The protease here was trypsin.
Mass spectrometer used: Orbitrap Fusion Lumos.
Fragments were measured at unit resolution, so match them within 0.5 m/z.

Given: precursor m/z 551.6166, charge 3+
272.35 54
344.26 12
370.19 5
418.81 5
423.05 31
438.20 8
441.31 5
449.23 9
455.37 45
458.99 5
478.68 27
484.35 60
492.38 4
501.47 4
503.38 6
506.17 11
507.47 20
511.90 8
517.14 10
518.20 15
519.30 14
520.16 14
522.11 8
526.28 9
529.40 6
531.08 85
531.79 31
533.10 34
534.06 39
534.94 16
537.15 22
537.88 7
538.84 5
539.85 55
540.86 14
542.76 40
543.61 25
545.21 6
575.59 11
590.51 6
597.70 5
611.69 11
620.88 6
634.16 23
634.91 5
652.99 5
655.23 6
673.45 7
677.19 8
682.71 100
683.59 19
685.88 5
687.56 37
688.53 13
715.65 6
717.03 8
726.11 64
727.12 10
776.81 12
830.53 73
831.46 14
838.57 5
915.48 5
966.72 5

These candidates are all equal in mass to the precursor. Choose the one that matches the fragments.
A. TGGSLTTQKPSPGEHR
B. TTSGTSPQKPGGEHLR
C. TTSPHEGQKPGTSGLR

Candidate C: TTSPHEGQKPGTSGLR. The b and y ions that match come to 7 for A, 7 for B and 15 for C.

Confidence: 99%
Identified fragments: y7++ = 344.26, y12+++ = 423.05, y13+++ = 455.37, b5-H2O+ = 506.17, y15+++ = 518.20, y5+ = 533.10, y6+ = 590.51, b12++ = 611.69, y12++ = 634.16, y13++ = 682.71, y7+ = 687.56, y7+ isotope = 688.53, y14-H2O++ = 717.03, y14++ = 726.11, y15++ = 776.81, b8+ = 838.57